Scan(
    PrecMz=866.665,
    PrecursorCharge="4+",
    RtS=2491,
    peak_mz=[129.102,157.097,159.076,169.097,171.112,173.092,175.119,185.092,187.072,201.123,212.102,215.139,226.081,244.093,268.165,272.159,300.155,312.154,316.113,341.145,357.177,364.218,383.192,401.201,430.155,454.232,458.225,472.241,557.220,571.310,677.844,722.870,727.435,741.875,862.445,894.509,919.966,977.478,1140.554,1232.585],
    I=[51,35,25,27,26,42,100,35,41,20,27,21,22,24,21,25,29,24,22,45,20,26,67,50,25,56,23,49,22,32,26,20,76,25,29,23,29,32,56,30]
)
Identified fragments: {"y1 +R": 175.119, "y6": 727.435, "y6^2": 364.218, "y14^2": 677.844, "y15^2 +Q": 741.875, "y17^2 +LQ": 862.445, "y18^2 +D": 919.966, "y19^2 +D": 977.478, "y22^2 +PTQ": 1140.554, "y24^2 +PS": 1232.585, "b2 +AD": 187.072, "b3 +I": 300.155, "b4 +T": 401.201, "b5 +A": 472.241, "b6 +V": 571.310, "b4-H2O": 383.192, "b5-H2O": 454.232, "a2": 159.076, "a3": 272.159, "int(VG-CO)": 129.102, "int(VG)": 157.097, "int(AV)": 171.112, "int(TA)": 173.092, "int(PS)": 185.092, "int(NP)": 212.102, "int(IT)": 215.139, "int(EN-H2O)": 226.081, "int(EN)": 244.093, "int(GEE)": 316.113, "int(ENP)": 341.145, "int(DLQ)": 357.177, "int(GEEN)": 430.155, "int(PTQDD)": 557.220}
First choice: ADITAVGEENPSPTQDDLQQAAGNGAADNRGPKR
Posterior probability: 0.90
Monoisotopic mass: 3462.6360 Da
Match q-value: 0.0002
Observed mass: 3462.631 Da

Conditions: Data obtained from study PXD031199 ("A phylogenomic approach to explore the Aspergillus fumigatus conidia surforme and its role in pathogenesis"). Trypsin shaving of the conidial surface of four Aspergillus species (A. fumigatus, A. fischeri, A. oerlinghausenensis, A. lentulus) in resting and swollen (4 h germinated) conidia. The aim is to find surface proteins unique to A. fumigatus. Three biological replicates per species. Sample details: material: conidial surface peptides (trypsin shaving); medium: potato dextrose agar. Cleaved with trypsin. What were the spectra measured on? Q Exactive HF.